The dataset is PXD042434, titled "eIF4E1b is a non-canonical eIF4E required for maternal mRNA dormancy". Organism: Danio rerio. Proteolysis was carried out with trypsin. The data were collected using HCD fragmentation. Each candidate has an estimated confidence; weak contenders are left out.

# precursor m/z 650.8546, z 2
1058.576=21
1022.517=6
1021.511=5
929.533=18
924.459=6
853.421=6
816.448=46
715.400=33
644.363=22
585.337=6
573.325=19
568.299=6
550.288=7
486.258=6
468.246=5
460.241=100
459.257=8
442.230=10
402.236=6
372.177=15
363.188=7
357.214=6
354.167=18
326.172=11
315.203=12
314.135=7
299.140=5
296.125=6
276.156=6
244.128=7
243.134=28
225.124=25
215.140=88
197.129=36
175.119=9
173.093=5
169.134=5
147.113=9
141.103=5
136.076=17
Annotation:
460.241,y(4)
215.140,a(2)
816.448,y(8)
715.400,y(7)
243.134,b(2)
225.124,b(2)-18
644.363,y(6)
1058.576,y(10)
573.325,y(5)
929.533,y(9)
354.167,b(3)-18
372.177,b(3)
442.230,y(4)-18
147.113,y(1)
244.128,internal-TAA
363.188,y(3)
314.135,internal-PSQ[Deamidated]
276.156,y(2)
357.214,internal-LTAA
568.299,b(5)-18
296.125,internal-PSQ[Deamidated]-18
173.093,internal-TA
Candidate: EIELTAALPSQ[Deamidated]K, probability 0.99
Formula: C57H97N13O21
Calculated mass: 1299.6922 Da
Precursor error: +1.9 ppm
Neutral mass: 1299.695 Da
Order not shown by the fragments: E1-I2